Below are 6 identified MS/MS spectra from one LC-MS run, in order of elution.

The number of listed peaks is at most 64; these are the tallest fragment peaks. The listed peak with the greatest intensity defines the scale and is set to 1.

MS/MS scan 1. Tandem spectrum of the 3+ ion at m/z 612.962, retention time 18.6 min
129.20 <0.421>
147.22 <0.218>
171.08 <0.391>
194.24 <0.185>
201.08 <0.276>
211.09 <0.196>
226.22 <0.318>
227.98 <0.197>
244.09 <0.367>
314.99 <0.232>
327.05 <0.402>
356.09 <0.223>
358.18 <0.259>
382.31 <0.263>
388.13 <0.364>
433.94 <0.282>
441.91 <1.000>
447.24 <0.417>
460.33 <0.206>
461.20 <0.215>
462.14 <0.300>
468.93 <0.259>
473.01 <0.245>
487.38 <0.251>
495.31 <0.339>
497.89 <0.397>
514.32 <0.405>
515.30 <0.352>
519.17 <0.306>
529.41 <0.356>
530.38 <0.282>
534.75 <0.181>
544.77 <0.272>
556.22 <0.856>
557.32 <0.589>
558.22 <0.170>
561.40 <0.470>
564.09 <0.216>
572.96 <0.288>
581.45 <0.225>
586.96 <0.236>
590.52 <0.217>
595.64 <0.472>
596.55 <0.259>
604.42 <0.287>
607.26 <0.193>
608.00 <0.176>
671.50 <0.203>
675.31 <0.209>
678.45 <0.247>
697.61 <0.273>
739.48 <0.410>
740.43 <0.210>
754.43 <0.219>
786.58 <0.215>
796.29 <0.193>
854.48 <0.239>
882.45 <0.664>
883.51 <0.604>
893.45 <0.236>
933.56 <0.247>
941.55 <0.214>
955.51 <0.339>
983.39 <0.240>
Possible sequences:
* KGVNDPQDTPNDPAPSGK, probability 90%
Fragment assignments: 441.91 (y9++); 556.22 (y6+); 882.45 (y9+); 129.20 (y1-H2O+); 739.48 (b7+); 514.32 (b5+); 388.13 (y4+); 955.51 (b9+); 983.39 (y10+); 854.48 (b8+); 147.22 (y1+); 740.43 (b7+ isotope); 671.50 (y7+); 607.26 (prec-H2O+++)

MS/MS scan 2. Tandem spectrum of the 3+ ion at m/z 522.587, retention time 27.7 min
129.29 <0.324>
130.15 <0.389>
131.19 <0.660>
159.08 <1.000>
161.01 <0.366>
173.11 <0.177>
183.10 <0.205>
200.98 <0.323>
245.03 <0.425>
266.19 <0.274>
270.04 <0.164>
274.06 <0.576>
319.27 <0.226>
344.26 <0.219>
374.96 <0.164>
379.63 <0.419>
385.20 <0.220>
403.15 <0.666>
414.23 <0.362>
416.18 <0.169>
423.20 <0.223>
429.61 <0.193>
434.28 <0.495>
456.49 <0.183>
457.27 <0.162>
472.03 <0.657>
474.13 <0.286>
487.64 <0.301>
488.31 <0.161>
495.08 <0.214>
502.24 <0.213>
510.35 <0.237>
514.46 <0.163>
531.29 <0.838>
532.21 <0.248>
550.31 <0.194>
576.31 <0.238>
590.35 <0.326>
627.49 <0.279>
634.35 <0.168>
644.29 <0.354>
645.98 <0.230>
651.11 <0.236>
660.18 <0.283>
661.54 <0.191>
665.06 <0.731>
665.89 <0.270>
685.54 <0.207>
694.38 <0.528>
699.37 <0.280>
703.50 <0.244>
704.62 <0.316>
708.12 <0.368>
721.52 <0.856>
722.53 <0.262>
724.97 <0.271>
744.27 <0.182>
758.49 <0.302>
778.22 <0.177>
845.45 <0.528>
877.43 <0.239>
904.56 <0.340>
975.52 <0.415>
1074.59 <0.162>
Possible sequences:
* SADEVKKEWSTSGAA, probability 90%
Fragment assignments: 403.15 (b4+); 131.19 (a2+); 274.06 (b3+); 694.38 (b13-H2O++); 379.63 (b7++); 161.01 (y2+); 704.62 (y13++); 758.49 (b7+); 703.50 (b13++); 385.20 (b4-H2O+); 502.24 (b5+)

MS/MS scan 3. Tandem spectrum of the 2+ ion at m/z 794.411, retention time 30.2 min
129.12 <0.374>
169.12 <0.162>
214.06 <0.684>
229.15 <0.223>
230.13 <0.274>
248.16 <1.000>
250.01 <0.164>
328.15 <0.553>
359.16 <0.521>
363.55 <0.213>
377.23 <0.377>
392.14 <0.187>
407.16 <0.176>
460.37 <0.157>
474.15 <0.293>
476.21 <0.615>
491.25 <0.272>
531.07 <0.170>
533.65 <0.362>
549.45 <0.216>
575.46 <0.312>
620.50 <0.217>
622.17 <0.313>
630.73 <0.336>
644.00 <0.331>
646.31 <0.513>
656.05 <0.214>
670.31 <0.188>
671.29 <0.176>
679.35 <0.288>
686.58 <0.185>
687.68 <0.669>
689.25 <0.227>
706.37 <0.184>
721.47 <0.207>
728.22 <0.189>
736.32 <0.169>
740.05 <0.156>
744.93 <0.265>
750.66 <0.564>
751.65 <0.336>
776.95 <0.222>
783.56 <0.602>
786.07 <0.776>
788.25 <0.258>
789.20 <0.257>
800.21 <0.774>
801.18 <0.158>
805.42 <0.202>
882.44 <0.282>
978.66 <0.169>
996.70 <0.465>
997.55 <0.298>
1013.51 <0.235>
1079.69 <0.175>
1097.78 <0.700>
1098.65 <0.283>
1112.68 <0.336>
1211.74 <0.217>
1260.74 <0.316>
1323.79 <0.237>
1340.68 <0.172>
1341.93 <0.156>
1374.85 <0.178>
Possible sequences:
* VNNYTNVHAVVETK, probability 99%
Fragment assignments: 248.16 (y2+); 1097.78 (y10+); 214.06 (b2+); 476.21 (y4+); 783.56 (y7+); 328.15 (b3+); 646.31 (y6+); 996.70 (y9+); 377.23 (y3+); 129.12 (y1-H2O+); 630.73 (y11++); 1112.68 (b10+); 1260.74 (y11+); 575.46 (y5+); 997.55 (y9+ isotope); 474.15 (b4-NH3+); 1098.65 (y10+ isotope); 882.44 (y8+); 230.13 (y2-H2O+); 491.25 (b4+); 744.93 (y13++); 1323.79 (b12-NH3+); 1013.51 (b9+); 689.25 (b6-NH3+); 1211.74 (b11+); 549.45 (y10++); 721.47 (b13++); 805.42 (b7+); 706.37 (b6+); 1374.85 (y12+); 1079.69 (y10-H2O+); 1340.68 (b12+); 978.66 (y9-H2O+)

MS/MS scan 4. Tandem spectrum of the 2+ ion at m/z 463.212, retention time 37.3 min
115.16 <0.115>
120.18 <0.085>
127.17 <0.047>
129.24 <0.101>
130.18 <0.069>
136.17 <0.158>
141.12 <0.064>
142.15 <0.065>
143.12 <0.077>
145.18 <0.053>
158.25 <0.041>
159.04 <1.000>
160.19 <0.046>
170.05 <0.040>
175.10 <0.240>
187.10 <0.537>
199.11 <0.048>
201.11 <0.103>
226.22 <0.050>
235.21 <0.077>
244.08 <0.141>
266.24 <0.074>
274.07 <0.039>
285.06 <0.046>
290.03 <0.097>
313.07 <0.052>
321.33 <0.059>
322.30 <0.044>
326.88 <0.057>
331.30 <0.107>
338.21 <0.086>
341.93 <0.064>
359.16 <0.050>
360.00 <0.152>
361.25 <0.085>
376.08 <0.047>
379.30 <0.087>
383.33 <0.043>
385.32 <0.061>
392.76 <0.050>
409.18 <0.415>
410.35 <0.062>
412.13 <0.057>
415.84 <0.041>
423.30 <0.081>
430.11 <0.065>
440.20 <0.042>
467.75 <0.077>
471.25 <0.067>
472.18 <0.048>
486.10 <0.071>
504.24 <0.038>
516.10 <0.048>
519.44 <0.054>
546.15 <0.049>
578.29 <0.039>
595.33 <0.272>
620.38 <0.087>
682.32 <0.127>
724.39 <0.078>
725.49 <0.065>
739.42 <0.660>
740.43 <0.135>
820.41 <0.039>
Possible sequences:
* DAGSWAYR, probability 99%
Fragment assignments: 739.42 (y6+); 187.10 (b2+); 409.18 (y3+); 595.33 (y4+); 175.10 (y1+); 136.17 (imm Y); 244.08 (b3+); 740.43 (y6+ isotope); 682.32 (y5+); 331.30 (b4+); 338.21 (y2+); 361.25 (y6-H2O++); 410.35 (y3+ isotope); 313.07 (b4-H2O+); 578.29 (y4-NH3+)

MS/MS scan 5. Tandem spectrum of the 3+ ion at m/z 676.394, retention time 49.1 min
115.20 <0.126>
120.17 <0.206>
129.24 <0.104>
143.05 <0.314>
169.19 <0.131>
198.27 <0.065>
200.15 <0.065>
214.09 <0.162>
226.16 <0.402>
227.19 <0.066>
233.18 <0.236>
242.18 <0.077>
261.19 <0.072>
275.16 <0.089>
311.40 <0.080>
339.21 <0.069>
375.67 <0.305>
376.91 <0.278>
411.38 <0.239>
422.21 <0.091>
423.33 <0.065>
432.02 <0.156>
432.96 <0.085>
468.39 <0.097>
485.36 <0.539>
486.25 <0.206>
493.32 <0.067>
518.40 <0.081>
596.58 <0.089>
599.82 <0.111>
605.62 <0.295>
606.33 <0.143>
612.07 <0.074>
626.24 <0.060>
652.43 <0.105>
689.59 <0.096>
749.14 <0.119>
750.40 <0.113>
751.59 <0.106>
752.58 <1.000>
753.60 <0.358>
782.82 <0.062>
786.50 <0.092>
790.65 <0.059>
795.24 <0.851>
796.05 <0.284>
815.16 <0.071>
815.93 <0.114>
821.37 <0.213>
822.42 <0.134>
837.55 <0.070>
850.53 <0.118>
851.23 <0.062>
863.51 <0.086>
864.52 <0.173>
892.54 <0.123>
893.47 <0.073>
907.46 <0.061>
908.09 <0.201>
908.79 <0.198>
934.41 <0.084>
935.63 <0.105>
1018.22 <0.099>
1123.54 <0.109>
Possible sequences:
* AAAPQPVAQEALQPAVPIKK, probability 90%
Fragment assignments: 752.58 (y7+); 795.24 (y15++); 485.36 (y4+); 753.60 (y7+ isotope); 143.05 (b2+); 605.62 (y17+++); 486.25 (y4+ isotope); 214.09 (b3+); 115.20 (a2+); 468.39 (y4-NH3+); 422.21 (b5-NH3+); 275.16 (y2+); 863.51 (y8-NH3+); 907.46 (y17++)

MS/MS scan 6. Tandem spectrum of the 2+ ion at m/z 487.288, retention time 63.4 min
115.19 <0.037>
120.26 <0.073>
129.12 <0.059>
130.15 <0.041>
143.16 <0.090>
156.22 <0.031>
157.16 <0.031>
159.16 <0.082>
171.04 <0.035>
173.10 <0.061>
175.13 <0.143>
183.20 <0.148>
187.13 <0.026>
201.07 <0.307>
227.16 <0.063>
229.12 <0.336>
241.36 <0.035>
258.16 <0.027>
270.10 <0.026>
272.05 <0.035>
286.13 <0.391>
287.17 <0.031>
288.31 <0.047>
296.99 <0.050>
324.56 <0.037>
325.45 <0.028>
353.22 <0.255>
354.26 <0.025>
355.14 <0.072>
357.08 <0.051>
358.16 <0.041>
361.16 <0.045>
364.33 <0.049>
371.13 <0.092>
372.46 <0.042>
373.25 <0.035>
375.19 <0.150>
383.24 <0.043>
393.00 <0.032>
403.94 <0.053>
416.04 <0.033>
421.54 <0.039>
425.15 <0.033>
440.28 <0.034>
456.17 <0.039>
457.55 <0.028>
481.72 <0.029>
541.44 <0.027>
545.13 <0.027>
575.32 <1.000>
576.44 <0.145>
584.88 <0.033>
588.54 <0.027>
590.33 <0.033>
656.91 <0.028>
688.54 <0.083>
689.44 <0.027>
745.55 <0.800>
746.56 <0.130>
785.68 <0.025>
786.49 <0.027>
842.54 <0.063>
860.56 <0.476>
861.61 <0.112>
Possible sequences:
* IDGLSLSLR, probability 99%
Fragment assignments: 575.32 (y5+); 745.55 (y7+); 860.56 (y8+); 286.13 (b3+); 229.12 (b2+); 201.07 (a2+); 375.19 (y3+); 576.44 (y5+ isotope); 175.13 (y1+); 746.56 (y7+ isotope); 861.61 (y8+ isotope); 688.54 (y6+); 842.54 (y8-H2O+); 689.44 (y6+ isotope); 258.16 (a3+)

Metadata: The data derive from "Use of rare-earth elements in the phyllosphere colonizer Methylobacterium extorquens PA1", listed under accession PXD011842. The sample was taken from Methylorubrum extorquens PA1. Experimental condition: strain: PA1; material: bacterial cells. Digestion: trypsin. Acquisition: HCD on Orbitrap Fusion. Low-resolution MS/MS; allow 0.5 m/z on fragment masses.